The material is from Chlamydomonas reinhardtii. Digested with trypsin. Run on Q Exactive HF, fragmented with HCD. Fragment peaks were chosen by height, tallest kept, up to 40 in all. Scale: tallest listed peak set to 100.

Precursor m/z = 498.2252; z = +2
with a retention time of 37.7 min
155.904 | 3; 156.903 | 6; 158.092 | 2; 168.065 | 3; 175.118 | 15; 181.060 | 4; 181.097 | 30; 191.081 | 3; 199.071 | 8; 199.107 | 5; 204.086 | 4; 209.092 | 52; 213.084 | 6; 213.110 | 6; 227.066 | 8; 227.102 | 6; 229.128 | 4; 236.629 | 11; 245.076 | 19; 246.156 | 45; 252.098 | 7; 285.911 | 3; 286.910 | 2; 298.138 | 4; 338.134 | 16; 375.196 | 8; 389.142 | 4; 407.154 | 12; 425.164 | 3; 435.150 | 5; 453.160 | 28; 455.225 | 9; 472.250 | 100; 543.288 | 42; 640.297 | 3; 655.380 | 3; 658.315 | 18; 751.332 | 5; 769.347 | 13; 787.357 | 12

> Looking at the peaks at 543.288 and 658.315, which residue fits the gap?
Peak-to-peak difference 115.027; matches aspartate (D), residue mass 115.027.

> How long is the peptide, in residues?
Residue count: 9.

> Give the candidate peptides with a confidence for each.
1. (pyro)-QPEDAPEAR	very strong, 99%

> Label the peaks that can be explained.
- y1-NH3+, 158.092
- y1+, 175.118
- a2+, 181.097
- b2-H2O+, 191.081
- int(PE-CO), 199.107
- b2+, 209.092
- int(ED-H2O), 227.066
- int(PE), 227.102
- y2-NH3+, 229.128
- y4++, 236.629
- int(ED), 245.076
- y2+, 246.156
- int(APE), 298.138
- b3+, 338.134
- y3+, 375.196
- a4+, 425.164
- b4-H2O+, 435.150
- b4+, 453.160
- y4-NH3+, 455.225
- y4+, 472.250
- y5+, 543.288
- y6-H2O+, 640.297
- y6+, 658.315
- y7-H2O+, 769.347
- y7+, 787.357

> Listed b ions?
b2, b3 and b4.

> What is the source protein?
DNA replication licensing factor MCM6 (CHLRE_03g178650v5, A0A2K3DXM2), residues 688 to 696.

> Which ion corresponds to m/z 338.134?
You are looking at b3+ at m/z 338.134, which corresponds to the first 3 residues (QPE), charge 1+.